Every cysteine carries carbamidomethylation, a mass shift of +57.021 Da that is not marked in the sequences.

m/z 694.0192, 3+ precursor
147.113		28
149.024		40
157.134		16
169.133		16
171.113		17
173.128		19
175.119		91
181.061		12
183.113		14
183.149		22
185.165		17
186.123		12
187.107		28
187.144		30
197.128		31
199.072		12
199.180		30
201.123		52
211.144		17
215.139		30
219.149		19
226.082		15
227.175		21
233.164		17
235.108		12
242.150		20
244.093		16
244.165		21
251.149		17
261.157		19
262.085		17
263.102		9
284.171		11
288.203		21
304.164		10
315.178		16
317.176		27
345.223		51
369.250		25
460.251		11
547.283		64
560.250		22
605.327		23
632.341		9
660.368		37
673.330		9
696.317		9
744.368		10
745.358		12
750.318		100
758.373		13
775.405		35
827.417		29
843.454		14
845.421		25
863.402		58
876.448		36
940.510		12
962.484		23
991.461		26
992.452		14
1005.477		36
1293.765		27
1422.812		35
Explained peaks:
  175.119 y1 +R
  288.203 y2 +L
  345.223 y3 +G
  460.251 y4 +D
  547.283 y5 +S
  660.368 y6 +L
  775.405 y7 +D
  876.448 y8 +T
  1005.477 y9 +E
  605.327 b5
  962.484 b8 +IED
  758.373 y7-NH3
Top candidate: KTDFLIEDLETDLSDGLR
How sure: 0.99
Molecular formula: C90H146N22O34 | Calculated mass: 2079.0372 Da | Precursor mass error: -0.7 ppm | Intensity explained: 28% | Cleavages seen: 11 of 17 | Measured neutral mass: 2079.036 Da | Order not shown by the fragments: K1-L5, I6-D8

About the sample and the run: Sample organism: Schistosoma mansoni. Conditions of this sample: material: male head; time: adult, 45 days after mouse infection; sex: male. The digesting enzyme was trypsin.